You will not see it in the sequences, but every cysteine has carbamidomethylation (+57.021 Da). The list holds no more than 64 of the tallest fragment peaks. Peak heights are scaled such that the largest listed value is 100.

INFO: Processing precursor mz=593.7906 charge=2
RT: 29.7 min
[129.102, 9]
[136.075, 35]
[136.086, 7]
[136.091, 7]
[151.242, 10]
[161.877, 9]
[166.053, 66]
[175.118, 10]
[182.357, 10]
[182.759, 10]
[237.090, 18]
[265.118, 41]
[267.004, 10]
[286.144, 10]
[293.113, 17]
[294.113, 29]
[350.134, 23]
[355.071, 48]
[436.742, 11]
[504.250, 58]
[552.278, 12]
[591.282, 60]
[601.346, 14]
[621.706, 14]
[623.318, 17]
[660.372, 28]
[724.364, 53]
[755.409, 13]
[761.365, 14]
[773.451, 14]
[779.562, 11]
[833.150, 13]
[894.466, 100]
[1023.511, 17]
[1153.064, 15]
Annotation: immonium Y = 136.075; y1 = 175.118; a2 = 265.118; b2 = 293.113; b3 = 350.134; y4 = 552.278; y5 = 623.318; y6 = 724.364; y8 = 894.466; y9 = 1023.511
Rank 1: YQ(+0.98)GLTAYVDR
Match confidence: confident, 99%
Modified residues: deamidation on Q2 | Cleavages seen: 7 of 9 | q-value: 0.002 | From protein: Sensory transduction protein RegX3 (regX32, A0A0D8FTM8) | Protein positions: 139-148 | Precursor neutral mass: 1185.567 Da

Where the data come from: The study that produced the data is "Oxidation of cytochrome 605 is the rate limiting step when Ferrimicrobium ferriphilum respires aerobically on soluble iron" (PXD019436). Taxon: Ferrimicrobium acidiphilum DSM 19497. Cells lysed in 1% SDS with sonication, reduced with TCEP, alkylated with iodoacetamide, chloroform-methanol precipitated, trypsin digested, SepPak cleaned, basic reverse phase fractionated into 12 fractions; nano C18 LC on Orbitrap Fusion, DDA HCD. Sample conditions: strain: DSM 19497; material: cells. The peptides result from digestion with trypsin. MS/MS on Orbitrap Fusion, fragmentation by HCD.